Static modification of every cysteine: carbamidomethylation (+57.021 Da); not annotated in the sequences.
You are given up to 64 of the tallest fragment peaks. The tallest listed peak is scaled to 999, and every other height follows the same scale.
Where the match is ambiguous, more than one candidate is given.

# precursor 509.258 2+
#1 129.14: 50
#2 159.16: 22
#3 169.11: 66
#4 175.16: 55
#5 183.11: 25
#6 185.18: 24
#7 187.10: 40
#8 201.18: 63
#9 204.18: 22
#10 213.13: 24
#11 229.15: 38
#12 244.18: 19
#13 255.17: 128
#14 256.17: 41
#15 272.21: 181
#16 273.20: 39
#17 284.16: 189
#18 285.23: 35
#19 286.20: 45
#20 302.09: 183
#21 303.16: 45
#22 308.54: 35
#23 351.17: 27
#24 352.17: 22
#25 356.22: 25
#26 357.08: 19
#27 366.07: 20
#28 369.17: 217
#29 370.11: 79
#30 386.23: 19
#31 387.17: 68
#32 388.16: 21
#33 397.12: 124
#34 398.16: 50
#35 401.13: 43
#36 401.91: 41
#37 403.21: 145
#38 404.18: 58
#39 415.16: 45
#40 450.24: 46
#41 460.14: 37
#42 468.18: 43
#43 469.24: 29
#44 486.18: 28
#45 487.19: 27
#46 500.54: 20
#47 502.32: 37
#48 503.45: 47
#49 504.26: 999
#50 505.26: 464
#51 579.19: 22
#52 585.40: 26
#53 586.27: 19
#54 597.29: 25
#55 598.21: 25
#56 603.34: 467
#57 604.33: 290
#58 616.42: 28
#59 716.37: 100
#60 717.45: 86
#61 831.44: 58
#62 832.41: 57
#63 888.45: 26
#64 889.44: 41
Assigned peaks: [(175.16, "y1+"), (272.21, "y2+"), (403.21, "y3+"), (504.26, "y4+"), (603.34, "y5+"), (716.37, "y6+"), (831.44, "y7+"), (888.45, "y8+"), (187.10, "b2+"), (302.09, "b3+"), (415.16, "b4+"), (255.17, "y2-NH3+"), (386.23, "y3-NH3+"), (585.40, "y5-H2O+"), (169.11, "b2-H2O+"), (284.16, "b3-H2O+"), (397.12, "b4-H2O+"), (597.29, "b6-H2O+"), (159.16, "a2+"), (387.17, "a4+")]
Candidate: EGDLVTMPR
Match confidence: 0.99
Runners-up: none
Modifications: none; Formula: C42H72N12O15S; Explained intensity: 55%; Precursor neutral mass: 1016.501 Da; Order taken from the database: none

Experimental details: The material is from Sus scrofa domesticus. Sample details: strain: Duroc; material: seminal plasma extracellular vesicles; method: nano-LC C18, Orbitrap Fusion Lumos, positive mode, data-dependent acquisition. The sample was digested using trypsin. Fragmentation by HCD. Fragment tolerance: 0.5 m/z.